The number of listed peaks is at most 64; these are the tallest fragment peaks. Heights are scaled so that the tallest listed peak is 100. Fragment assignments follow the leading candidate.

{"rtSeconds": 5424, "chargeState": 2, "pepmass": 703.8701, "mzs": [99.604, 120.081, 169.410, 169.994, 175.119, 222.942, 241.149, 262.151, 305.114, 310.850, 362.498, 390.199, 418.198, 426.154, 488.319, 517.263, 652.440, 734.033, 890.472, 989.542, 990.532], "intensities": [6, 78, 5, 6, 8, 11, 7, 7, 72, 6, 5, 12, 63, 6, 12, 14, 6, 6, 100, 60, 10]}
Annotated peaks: y1+ = 175.119, y2+ = 262.151, y4+ = 488.319, y7+ = 890.472, y8+ = 989.542, b2+ = 305.114, b3+ = 418.198, b4+ = 517.263, a3+ = 390.199, immonium F = 120.081
Match: (+27.99)-EFIVWSEIISR - 90%
PTMs: formylation on the N-terminus | Elemental formula: C66H99N15O19 | Theoretical neutral mass: 1405.7242 Da | Error: +1.1 ppm | Explained intensity: 85% | Bonds covered: 6 of 10 | Neutral mass: 1405.726 Da | Residues the ladder does not order: E1-F2, W5-E7

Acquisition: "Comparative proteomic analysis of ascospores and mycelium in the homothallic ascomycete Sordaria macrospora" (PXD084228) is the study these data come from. Source species: Sordaria macrospora. Sample details: genotype: wild type; medium: SWG medium. The proteins were cleaved with trypsin. Acquired on Q Exactive HF with HCD.